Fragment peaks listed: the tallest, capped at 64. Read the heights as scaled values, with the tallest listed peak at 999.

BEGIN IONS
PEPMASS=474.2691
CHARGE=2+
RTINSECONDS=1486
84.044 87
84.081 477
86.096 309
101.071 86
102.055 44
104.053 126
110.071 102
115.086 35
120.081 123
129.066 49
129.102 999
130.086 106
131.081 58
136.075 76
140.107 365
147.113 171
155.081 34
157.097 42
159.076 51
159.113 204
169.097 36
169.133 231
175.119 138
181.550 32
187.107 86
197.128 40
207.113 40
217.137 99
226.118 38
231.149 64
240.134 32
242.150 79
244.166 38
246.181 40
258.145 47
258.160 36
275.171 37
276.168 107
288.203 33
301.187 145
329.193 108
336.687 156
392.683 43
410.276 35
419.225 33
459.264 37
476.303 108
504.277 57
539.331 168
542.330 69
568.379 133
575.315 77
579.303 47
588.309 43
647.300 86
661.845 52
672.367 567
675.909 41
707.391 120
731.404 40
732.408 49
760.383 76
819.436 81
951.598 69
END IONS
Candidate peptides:
1. KFPAVETR	99%
Chemical formula: C43H70N12O12
Monoisotopic mass: 946.5236 Da
Mass error: +0.0 ppm
Bond coverage: 6 of 7
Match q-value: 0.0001
From protein: Nck-associated protein 1 (NCKAP1, Q9Y2A7)
Location: 63-70
Organism: Homo sapiens
Neutral mass: 946.524 Da
Explained peaks:
m/z 84.044: immonium E-H2O
m/z 84.081: immonium K-NH3
m/z 102.055: immonium E
m/z 120.081: immonium F
m/z 175.119: y1
m/z 258.160: b2-H2O
m/z 276.168: b2
m/z 336.687: b6²⁺
m/z 504.277: y4
m/z 575.315: y5
m/z 672.367: b6
m/z 819.436: y7

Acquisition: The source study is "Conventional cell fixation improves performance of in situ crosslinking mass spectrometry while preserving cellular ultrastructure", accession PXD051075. The study covers Escherichia coli and Homo sapiens. Experimental condition: strain: A549; material: cells; treatment: no fixation; dose: 1 mM labeling reagent; time: 30 min labeling; medium: Ham's F-12K with 10% FBS. The digest was prepared with trypsin. Data were collected with HCD fragmentation on Orbitrap Eclipse.